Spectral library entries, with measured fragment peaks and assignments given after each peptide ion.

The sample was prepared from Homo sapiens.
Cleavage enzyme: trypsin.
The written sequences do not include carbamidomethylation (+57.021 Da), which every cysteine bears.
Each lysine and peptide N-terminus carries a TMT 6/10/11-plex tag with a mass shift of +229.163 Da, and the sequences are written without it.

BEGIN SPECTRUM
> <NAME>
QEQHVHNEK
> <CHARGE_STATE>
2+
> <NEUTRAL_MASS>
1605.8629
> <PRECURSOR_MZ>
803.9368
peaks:
110.071[1675] (immonium H)
215.236[908]
230.171[10000] (intact tag)
233.879[800]
234.205[773]
330.235[1248] (a1)
358.228[4165] (b1)
376.275[3347] (y1)
416.438[791]
459.280[817] (a2)
487.271[5850] (b2)
504.300[861]
615.334[5420] (b3)
619.361[4910] (y3)
724.392[4688] (a4)
752.388[8560] (b4)
756.420[9253] (y4)
823.462[912] (a5)
851.459[5835] (b5)
855.481[1562] (y5)
988.511[1086] (b6)
992.543[2852] (y6)
1006.069[1077]
1249.626[1008]
1449.752[1059]
1450.733[1366]
1451.757[999]
1452.694[1219]
END SPECTRUM
Assignment confidence: 99%

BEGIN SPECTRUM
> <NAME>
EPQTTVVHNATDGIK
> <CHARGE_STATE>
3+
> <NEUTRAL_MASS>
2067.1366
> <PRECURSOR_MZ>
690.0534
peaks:
110.072[10000] (immonium H)
150.268[253]
166.061[351]
167.093[377]
201.392[233]
224.114[247] (internal HN-28)
225.987[310]
230.170[3313] (intact tag)
232.886[276]
252.110[1388] (internal HN)
284.162[289]
304.072[272]
305.138[325]
331.217[256] (a1)
359.211[2512] (b1)
367.098[315]
376.275[3325] (y1)
384.705[402]
404.494[290]
489.357[464] (y2)
495.164[297]
546.380[6411] (y3)
584.323[1533] (b3)
661.408[1334] (y4)
685.372[422] (b4)
742.406[391]
758.438[331]
762.456[1818] (y5)
768.407[1714] (b5-18)
786.420[3000] (b5)
833.482[1982]
857.495[894] (a6)
885.489[4558] (b6)
947.540[2072] (y7)
949.754[301]
984.555[3418] (b7)
1084.599[609] (y8)
1168.624[339]
1313.258[302]
1397.702[334]
END SPECTRUM
Assignment confidence: 99%

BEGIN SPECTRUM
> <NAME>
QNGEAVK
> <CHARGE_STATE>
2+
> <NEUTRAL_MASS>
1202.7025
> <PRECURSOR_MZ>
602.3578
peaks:
110.071[599]
112.087[368]
173.150[1215]
175.119[1685]
176.159[679]
186.153[557]
188.159[543]
221.096[330]
229.167[360]
230.170[10000] (intact tag)
244.129[468]
248.181[676]
282.246[329]
330.236[2111] (a1)
358.230[2920] (b1)
376.276[5029] (y1)
384.017[359]
439.986[316]
472.272[1096] (b2)
475.344[1764] (y2)
529.297[531] (b3)
546.380[1893] (y3)
557.323[693]
570.323[2091]
630.342[460] (a4)
658.336[2483] (b4)
675.418[349] (y4)
701.387[389]
729.369[3000] (b5)
732.447[1146] (y5)
783.414[1074]
800.454[569]
828.444[1671] (b6)
846.485[2769] (y6)
974.553[565]
981.512[359]
984.534[387]
1028.551[468]
1031.566[358]
1045.594[2729]
END SPECTRUM
Assignment confidence: 99%